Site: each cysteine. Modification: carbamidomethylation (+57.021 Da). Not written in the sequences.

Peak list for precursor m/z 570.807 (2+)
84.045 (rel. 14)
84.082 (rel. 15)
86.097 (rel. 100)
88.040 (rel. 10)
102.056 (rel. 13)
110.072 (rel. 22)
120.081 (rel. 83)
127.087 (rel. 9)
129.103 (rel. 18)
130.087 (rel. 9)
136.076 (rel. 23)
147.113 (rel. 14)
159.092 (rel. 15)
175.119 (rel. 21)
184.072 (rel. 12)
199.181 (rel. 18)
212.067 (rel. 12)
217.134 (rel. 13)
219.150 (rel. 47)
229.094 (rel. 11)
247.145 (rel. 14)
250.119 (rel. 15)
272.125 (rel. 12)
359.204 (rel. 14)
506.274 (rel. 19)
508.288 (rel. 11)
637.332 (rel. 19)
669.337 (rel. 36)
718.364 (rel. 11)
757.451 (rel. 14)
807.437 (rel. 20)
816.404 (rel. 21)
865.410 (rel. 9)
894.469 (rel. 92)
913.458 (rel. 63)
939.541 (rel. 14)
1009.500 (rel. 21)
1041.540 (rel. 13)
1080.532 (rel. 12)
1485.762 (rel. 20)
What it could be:
- VFSGLEVAYR, 0.99
Bond coverage: 6 of 9
Order taken from the database: G4-L5, V7-Y9
Annotated peaks: y1 (175.119) | y4 (508.288) | y5 (637.332) | y7 (807.437) | y8 (894.469) | y9 (1041.540) | b2 (247.145) | a2 (219.150) | immonium E-18 (84.045) | immonium L/I (86.097) | immonium E (102.056) | immonium F (120.081) | immonium Y (136.076)

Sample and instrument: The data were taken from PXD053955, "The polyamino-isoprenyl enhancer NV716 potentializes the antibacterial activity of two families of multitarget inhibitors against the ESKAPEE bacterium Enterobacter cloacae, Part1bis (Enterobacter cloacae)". Species: Enterobacter cloacae. The sample: strain: ATCC 23355; material: cell lysate; extract: streptavidin enrichment of click-labelled proteins. Peptides were produced with trypsin as the protease. What were the spectra measured on? Q Exactive Plus. Fragments with a clear isotope pattern were recalculated as singly charged ions.